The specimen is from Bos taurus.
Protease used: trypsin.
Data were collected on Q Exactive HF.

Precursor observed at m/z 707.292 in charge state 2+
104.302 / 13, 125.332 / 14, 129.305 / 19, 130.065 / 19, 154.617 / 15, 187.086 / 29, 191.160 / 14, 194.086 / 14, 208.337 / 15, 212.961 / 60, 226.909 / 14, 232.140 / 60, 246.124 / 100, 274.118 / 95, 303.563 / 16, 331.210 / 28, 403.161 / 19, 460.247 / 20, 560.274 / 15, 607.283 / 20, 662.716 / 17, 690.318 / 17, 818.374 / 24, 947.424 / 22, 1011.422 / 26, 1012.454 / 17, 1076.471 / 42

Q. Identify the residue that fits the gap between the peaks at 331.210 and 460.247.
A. A gap of 129.037 fits glutamate (E), residue mass 129.043.

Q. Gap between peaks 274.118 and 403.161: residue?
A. A difference of 129.043 is observed; it matches glutamate (E), residue mass 129.043.

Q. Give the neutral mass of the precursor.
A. Result 1412.569 Da; calc: (m/z − 1.00728) × 2.

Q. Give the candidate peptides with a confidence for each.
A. SWEEQM(+15.99)M(+15.99)EVGR
Confidence: very high, 99%
Lower-ranked matches: none

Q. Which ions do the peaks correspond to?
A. 232.140 = y2 | 246.124 = a2 | 274.118 = b2 | 331.210 = y3 | 403.161 = b3 | 460.247 = y4 | 607.283 = y5 | 690.318 = y6-CH4SO | 818.374 = y7-CH4SO | 947.424 = y8-CH4SO | 1011.422 = y8 | 1076.471 = y9-CH4SO

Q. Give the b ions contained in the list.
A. b2 and b3.